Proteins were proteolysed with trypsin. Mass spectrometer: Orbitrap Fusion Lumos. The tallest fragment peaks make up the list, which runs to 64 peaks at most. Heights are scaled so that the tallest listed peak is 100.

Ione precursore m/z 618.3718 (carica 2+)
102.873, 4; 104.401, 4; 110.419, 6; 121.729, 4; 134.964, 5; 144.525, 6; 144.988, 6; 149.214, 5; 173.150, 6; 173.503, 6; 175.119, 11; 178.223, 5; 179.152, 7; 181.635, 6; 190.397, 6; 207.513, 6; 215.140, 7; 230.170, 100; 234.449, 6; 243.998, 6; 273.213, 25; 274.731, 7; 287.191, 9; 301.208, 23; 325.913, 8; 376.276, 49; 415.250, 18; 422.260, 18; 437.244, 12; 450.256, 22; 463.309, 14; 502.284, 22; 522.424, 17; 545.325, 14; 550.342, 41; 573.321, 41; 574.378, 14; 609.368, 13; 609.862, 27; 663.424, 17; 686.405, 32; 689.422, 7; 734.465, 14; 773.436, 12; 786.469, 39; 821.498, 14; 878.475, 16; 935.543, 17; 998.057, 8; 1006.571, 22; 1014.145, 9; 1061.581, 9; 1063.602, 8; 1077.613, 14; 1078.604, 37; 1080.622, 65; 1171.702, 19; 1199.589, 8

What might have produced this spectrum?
{"(+229.16)-ANSAISSK(+229.16)": "99%"}

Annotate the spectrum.
tag ion: 230.170
a1: 273.213
b1: 301.208
y1: 376.276
b2: 415.250
y2: 463.309
b3: 502.284
a4: 545.325
y3: 550.342
b4: 573.321
parent-H2O++: 609.368
parent-NH3++: 609.862
y4: 663.424
b5: 686.405
y5: 734.465
b6: 773.436
y6: 821.498
y7: 935.543

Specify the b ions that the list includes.
b1, b2, b3, b4, b5 and b6.

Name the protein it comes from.
non-specific serine/threonine protein kinase (NEK1, A0A8C0P5L2), residues 729 to 736.

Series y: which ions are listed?
y1, y2, y3, y4, y5, y6 and y7.

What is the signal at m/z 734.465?
The signal at m/z 734.465 corresponds to y5, namely the last 5 residues (AISSK), charge 1+.